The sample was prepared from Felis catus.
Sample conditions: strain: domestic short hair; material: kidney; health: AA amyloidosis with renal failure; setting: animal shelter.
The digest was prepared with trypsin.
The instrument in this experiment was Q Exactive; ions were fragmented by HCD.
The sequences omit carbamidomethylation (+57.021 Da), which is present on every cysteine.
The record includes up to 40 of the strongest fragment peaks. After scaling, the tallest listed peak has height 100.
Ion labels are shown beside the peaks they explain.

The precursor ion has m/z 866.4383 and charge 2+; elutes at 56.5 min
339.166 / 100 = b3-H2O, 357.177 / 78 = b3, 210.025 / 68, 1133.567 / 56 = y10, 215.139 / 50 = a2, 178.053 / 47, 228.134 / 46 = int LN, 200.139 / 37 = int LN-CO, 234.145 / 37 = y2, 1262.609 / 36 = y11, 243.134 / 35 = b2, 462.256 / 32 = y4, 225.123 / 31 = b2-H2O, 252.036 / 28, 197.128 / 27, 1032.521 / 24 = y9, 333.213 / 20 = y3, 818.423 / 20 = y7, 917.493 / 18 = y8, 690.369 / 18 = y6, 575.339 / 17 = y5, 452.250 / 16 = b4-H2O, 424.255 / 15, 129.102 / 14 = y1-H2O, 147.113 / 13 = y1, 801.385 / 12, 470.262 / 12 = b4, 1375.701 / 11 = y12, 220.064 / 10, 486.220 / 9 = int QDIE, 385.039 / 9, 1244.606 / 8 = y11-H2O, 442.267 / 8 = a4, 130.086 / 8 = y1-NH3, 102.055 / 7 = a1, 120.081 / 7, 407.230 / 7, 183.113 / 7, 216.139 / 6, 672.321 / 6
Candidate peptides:
1. ELNLETDVQDIEVSK: 99%
Modifications: none
Chemical formula: C73H122N18O30
Calculated mass: 1730.8574 Da
Precursor mass error: +2.7 ppm
Bonds covered: 13 of 14
Species: Felis catus
Measured neutral mass: 1730.862 Da